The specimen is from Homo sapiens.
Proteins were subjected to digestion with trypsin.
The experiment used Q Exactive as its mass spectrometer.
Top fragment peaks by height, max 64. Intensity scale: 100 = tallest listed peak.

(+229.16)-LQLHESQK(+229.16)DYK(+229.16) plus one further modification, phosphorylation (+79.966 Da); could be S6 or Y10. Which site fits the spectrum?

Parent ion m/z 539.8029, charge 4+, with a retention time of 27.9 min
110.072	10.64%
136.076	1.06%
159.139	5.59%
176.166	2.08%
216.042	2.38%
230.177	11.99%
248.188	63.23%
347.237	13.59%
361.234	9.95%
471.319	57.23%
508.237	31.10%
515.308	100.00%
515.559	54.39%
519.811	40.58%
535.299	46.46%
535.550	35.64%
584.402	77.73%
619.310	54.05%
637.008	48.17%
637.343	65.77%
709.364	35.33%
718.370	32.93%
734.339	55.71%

Fits Y10, not S6: y2 at 619.310 and y3 at 734.339. Site assignment: Y10 ((+229.16)-LQLHESQK(+229.16)DY(+79.97)K(+229.16)).

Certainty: highly likely, 90%
What each peak is:
515.308,prec-H3PO4++++
584.402,b3
471.319,b2
734.339,y3
515.559,prec-H3PO4++++ isotope
619.310,y2
535.299,prec-H2O++++
535.550,prec-NH3++++
709.364,y7-H2O++
718.370,y7++
110.072,immonium H
361.234,b4++
216.042,immonium Y(ph)
136.076,immonium Y